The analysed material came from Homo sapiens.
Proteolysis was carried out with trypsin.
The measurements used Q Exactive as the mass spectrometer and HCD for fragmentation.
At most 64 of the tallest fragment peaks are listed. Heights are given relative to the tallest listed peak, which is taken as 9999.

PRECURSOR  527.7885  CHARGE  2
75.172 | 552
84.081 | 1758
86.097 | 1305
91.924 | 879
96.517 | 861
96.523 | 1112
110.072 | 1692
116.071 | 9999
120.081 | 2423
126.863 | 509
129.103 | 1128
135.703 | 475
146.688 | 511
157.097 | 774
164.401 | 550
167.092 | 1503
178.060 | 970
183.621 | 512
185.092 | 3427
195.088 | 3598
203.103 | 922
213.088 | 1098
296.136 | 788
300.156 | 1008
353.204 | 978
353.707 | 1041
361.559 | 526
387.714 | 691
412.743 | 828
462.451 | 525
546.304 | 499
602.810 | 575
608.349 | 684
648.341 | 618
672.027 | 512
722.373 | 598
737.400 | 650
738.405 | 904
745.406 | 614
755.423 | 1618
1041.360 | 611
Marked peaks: 116.071 [y1 +P], 203.103 [y2 +S], 300.156 [y3 +P], 195.088 [b2 +GH], 296.136 [b3 +T], 608.349 [b6 +KLA], 755.423 [b7 +F], 185.092 [y2-H2O], 167.092 [a2], 84.081 [imm K-NH3], 86.097 [imm L/I], 110.072 [imm H], 120.081 [imm F]
Peptide: GHTKLAFPSP (prob. 99%)
Molecular formula: C49H75N13O13
Precursor mass error: +1.6 ppm
Explained intensity: 60%
Bonds covered: 6 of 9
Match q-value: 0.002
Species: Homo sapiens
Precursor neutral mass: 1053.562 Da
Termini: one end was not made by the enzyme
Stretches of unproven order: G1-H2, K4-A6